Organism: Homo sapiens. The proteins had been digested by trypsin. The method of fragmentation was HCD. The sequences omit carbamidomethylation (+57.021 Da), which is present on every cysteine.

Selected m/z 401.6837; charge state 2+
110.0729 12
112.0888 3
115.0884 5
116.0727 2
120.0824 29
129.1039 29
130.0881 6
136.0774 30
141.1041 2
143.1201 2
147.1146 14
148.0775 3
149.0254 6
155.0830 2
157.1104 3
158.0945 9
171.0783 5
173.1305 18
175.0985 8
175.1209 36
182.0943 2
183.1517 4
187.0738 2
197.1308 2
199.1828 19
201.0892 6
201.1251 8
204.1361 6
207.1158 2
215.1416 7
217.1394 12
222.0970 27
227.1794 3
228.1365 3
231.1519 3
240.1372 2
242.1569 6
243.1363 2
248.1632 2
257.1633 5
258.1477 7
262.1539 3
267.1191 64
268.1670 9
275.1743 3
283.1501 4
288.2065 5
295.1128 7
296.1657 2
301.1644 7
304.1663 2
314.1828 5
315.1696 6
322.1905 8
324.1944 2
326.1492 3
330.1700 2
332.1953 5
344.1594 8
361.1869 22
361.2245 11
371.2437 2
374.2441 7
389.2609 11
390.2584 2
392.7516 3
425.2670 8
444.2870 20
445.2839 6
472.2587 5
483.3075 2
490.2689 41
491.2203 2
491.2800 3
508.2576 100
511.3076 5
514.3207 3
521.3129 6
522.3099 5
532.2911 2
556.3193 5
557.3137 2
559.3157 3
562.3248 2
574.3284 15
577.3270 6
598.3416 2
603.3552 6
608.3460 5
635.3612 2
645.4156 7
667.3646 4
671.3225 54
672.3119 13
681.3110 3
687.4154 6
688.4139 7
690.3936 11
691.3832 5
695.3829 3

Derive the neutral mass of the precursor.
With 1.00728 as the proton mass, (m/z − 1.00728) × 2 = 801.353 Da.

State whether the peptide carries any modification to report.
Negative.

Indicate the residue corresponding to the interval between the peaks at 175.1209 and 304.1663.
The step is 129.0454; glutamate (E) has residue mass 129.0426 and matches it.

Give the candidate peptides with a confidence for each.
MYFGER, probability 95%

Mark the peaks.
175.1209 [y1], 304.1663 [y2], 361.1869 [y3], 508.2576 [y4], 671.3225 [y5], 295.1128 [b2], 157.1104 [y1-18], 158.0945 [y1-17], 344.1594 [y3-17], 267.1191 [a2], 112.0888 [imm. R-17], 120.0824 [imm. F], 136.0774 [imm. Y]